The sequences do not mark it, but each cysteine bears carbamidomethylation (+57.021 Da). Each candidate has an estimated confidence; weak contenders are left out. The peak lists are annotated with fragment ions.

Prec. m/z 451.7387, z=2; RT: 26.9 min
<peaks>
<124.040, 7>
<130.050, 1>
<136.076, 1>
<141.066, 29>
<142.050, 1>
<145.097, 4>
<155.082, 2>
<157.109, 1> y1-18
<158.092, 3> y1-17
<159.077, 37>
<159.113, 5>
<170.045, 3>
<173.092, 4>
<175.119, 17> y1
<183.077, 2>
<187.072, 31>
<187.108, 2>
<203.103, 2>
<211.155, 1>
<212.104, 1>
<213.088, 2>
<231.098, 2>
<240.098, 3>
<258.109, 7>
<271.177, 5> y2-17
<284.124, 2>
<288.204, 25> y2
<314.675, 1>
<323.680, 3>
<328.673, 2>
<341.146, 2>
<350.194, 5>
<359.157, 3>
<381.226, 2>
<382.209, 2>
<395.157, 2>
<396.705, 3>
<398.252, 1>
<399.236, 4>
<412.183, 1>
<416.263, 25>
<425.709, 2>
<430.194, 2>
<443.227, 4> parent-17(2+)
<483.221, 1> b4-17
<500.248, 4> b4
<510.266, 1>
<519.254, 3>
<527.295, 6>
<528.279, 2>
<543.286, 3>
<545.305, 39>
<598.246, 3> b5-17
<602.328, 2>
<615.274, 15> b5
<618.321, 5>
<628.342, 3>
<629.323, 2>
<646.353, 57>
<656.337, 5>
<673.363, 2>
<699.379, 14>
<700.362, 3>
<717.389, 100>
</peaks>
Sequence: RVEDDLR
P(correct): 0.90
Error: +1.2 ppm
Source protein: Putative cytochrome P450 126 (cyp126, P9WPN9)
Neutral mass: 901.463 Da
Residues whose order the peaks leave open: R1-D4
Likely also present: GEATEQLR/2 at m/z 452.23, with b2 187.072, b3 258.109, b4 359.157, y3 416.263, y4 545.305, y5 646.353, y6 717.389

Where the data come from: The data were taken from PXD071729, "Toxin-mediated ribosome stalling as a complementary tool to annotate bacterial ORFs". This sample is of Mycobacterium tuberculosis H37Rv origin. The sample was digested using trypsin. MS/MS acquired on Orbitrap Eclipse.